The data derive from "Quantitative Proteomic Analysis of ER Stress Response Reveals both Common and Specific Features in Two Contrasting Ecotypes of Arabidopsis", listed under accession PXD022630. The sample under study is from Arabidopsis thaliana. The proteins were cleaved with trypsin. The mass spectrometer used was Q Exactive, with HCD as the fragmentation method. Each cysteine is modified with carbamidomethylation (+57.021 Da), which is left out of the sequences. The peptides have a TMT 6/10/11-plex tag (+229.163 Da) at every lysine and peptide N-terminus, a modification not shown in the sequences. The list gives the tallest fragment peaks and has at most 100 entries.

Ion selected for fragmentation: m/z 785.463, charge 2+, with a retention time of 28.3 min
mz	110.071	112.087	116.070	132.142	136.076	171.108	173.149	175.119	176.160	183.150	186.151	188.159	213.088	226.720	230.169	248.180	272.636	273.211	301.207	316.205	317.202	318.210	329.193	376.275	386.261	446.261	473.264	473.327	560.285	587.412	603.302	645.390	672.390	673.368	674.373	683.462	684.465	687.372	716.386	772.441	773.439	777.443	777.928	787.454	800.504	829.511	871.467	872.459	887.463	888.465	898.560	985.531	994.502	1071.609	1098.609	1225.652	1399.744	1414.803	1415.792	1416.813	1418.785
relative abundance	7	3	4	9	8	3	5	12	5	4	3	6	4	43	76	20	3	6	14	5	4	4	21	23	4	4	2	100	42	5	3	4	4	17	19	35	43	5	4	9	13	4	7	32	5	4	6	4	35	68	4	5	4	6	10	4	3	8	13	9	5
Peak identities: 230.17 -> tag ion | 273.21 -> a_1 | 301.21 -> b_1 | 376.28 -> y_1 | 473.33 -> y_2 | 560.29 -> b_4 | 673.37 -> b_5 | 683.46 -> y_4 | 772.44 -> b_6 | 887.46 -> b_7
Proposed peptides:
  AGSDLVDPLPK (confident)
Calculated mass: 1568.9180 Da
Bond coverage: 7 of 10
Neutral mass: 1568.911 Da